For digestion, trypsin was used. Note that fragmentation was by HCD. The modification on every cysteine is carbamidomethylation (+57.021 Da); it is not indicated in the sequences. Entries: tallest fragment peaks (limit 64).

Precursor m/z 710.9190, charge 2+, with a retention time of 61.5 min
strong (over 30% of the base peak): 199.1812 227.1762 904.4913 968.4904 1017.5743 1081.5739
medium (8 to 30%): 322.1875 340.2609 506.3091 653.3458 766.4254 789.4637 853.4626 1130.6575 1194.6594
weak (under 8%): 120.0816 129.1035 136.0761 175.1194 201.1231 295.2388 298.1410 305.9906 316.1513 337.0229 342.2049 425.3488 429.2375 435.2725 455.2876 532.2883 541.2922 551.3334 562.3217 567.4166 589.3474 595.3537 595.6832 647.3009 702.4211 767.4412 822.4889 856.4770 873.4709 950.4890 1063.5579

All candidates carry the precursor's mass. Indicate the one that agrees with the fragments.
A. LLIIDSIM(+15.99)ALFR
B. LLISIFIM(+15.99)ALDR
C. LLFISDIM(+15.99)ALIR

A - LLIIDSIM(+15.99)ALFR. Matches among the b and y ions: 13 for A, 6 for B and 3 for C.

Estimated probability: 0.99
Fragment annotation: 227.1762 [b2], 199.1812 [a2], 968.4904 [y8], 1081.5739 [y9], 1017.5743 [y9-64], 904.4913 [y8-64], 340.2609 [b3], 1194.6594 [y10], 853.4626 [y7], 789.4637 [y7-64], 1130.6575 [y10-64], 322.1875 [y2], 653.3458 [y5], 766.4254 [y6], 506.3091 [y4], 342.2049 [internal-IID], 175.1194 [y1], 589.3474 [y5-64], 435.2725 [y3], 1063.5579 [y9-18], 120.0816 [Imm-F], 455.2876 [internal-LIID], 316.1513 [internal-IDS], 429.2375 [internal-IIDS], 298.1410 [internal-IDS-18], 541.2922 [y9(2+)], 532.2883 [y9-18(2+)], 201.1231 [internal-SI]